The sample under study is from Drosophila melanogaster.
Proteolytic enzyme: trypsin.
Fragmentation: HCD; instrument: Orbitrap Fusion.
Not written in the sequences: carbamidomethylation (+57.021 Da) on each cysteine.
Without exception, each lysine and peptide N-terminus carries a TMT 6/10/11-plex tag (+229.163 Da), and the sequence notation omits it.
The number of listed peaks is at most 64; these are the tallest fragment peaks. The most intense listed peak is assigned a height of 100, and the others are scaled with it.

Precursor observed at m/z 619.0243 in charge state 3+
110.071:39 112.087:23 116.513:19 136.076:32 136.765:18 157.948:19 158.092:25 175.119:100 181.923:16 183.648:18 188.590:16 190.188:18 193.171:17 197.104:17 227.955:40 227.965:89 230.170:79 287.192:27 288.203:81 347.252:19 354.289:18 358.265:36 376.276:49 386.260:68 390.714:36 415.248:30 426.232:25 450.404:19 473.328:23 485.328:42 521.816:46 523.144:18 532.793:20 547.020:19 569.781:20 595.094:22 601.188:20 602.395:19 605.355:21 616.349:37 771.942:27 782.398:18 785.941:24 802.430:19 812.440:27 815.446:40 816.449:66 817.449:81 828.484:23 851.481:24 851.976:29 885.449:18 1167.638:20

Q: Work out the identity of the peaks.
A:
m/z 112.087: R-NH3 immonium
m/z 158.092: y1-NH3
m/z 175.119: y1
m/z 230.170: whole tag
m/z 287.192: b1
m/z 288.203: y2
m/z 358.265: a2
m/z 386.260: b2
m/z 485.328: b3
m/z 815.446: b6

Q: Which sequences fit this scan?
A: {"GVVTNDIVGRPTEIR": "very strong, 99%"}

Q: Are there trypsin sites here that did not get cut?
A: None.

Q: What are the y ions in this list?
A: y1 and y2.